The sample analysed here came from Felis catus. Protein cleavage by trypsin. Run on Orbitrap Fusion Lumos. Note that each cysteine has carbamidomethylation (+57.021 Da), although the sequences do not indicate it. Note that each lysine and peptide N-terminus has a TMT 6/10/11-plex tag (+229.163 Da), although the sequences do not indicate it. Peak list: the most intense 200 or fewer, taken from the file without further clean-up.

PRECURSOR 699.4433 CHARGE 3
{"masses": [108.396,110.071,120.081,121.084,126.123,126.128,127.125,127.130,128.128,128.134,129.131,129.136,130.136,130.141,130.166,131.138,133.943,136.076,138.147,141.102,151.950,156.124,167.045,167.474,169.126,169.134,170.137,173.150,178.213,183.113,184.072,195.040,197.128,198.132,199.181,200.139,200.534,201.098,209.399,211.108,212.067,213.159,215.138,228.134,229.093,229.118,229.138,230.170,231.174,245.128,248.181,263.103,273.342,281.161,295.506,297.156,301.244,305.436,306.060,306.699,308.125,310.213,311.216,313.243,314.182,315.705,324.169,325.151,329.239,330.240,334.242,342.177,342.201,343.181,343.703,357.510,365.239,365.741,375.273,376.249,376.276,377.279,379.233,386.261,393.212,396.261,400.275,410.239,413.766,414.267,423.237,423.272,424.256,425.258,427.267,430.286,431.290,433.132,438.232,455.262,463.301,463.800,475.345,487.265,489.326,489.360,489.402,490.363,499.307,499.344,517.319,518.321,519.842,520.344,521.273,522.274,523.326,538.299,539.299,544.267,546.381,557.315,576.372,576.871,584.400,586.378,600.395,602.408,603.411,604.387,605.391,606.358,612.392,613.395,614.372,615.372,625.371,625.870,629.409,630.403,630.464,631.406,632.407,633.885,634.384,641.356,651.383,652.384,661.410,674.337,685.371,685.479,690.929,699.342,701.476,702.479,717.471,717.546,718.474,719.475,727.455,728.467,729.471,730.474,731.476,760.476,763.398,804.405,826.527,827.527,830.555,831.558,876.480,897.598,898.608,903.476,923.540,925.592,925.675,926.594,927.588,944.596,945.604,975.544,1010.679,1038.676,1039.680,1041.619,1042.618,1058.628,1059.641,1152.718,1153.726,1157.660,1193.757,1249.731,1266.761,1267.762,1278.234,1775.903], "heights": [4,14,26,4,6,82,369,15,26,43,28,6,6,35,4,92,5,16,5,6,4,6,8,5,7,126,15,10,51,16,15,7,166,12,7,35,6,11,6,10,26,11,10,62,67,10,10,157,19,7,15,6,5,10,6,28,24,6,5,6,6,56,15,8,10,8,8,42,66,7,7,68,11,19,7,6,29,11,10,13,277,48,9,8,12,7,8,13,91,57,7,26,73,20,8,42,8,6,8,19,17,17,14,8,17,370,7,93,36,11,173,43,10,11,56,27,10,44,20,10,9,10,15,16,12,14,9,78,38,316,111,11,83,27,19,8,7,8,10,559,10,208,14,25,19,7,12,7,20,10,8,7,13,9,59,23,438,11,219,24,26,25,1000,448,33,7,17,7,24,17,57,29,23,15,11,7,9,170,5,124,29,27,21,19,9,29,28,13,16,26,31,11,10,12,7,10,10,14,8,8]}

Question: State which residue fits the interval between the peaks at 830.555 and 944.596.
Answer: The gap equals 114.041 and corresponds to asparagine (N), which has a residue mass of 114.043.

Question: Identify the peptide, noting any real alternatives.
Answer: VTSLVPVLNNIIDLK [0.99]

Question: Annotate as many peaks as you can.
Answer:
m/z 729.471: b5+
m/z 630.403: b4+
m/z 730.474: b5+ M+1
m/z 717.471: y4+
m/z 489.360: y2+
m/z 127.125: tag reporter
m/z 604.387: y3+
m/z 376.276: y1+
m/z 718.474: y4+ M+1
m/z 631.406: b4+ M+1
m/z 517.319: b3+
m/z 925.592: b7+
m/z 197.128: int VP
m/z 230.170: cleaved tag
m/z 169.134: int VP-CO
m/z 926.594: b7+ M+1
m/z 605.391: y3+ M+1
m/z 490.363: y2+ M+1
m/z 131.138: tag reporter
m/z 612.392: b4-H2O+
m/z 126.128: tag reporter
m/z 602.408: a4+
m/z 424.256: int PVLN
m/z 342.177: int LNN
m/z 229.093: int NN
m/z 329.239: b1+
m/z 228.134: int LN
m/z 701.476: a5+
m/z 830.555: y5+
m/z 310.213: int LVP
m/z 377.279: y1+ M+1
m/z 538.299: int PVLNN
m/z 518.321: b3+ M+1
m/z 128.134: tag reporter
m/z 430.286: b2+
m/z 603.411: a4+ M+1
m/z 499.307: b3-H2O+
m/z 130.141: tag reporter
m/z 200.139: int LN-CO
m/z 731.476: b5+ M+2
m/z 1038.676: b8+
m/z 831.558: y5+ M+1
m/z 129.131: tag reporter
m/z 1039.680: b8+ M+1
m/z 944.596: y6+
m/z 613.395: b4-H2O+ M+1
m/z 128.128: tag reporter
m/z 826.527: b6+
m/z 301.244: a1+
m/z 719.475: y4+ M+2
m/z 702.479: a5+ M+1
m/z 945.604: y6+ M+1
m/z 425.258: int PVLN M+1
m/z 539.299: int PVLNN M+1
m/z 455.262: int LNNI
m/z 231.174: cleaved tag M+1
m/z 343.181: int LNN M+1
m/z 463.800: y6-H2O++
m/z 489.326: a3+
m/z 827.527: b6+ M+1
m/z 1042.618: y7-NH3+ M+1
m/z 897.598: a7+
m/z 311.216: int LVP M+1
m/z 127.130: tag reporter
m/z 170.137: int VP-CO M+1
m/z 632.407: b4+ M+2
m/z 586.378: y3-H2O+
m/z 1267.762: b10+ M+1
m/z 1041.619: y7-NH3+
m/z 651.383: int PVLNNI
m/z 198.132: int VP M+1
m/z 201.098: int NN-CO
m/z 342.201: int IID
m/z 213.159: int LV
m/z 1152.718: b9+
m/z 898.608: a7+ M+1
m/z 1249.731: b10-NH3+
m/z 1153.726: b9+ M+1
m/z 229.138: int LN M+1
m/z 1266.761: b10+
m/z 229.118: int ID
m/z 1010.679: a8+
m/z 431.290: b2+ M+1
m/z 652.384: int PVLNNI M+1
m/z 330.240: b1+ M+1
m/z 130.136: tag reporter
m/z 129.136: tag reporter
m/z 126.123: tag reporter

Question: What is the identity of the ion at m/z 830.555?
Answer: Ion y5+ is the peak at m/z 830.555: the last 5 residues (IIDLK), charge 1+.

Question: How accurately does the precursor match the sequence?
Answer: The calculated m/z comes out at 699.4414, for an error of +2.8 ppm.

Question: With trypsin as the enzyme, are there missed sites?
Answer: Missed sites: 0.

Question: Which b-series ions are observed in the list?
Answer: b1, b2, b3, b4, b5, b6, b7, b8, b9 and b10.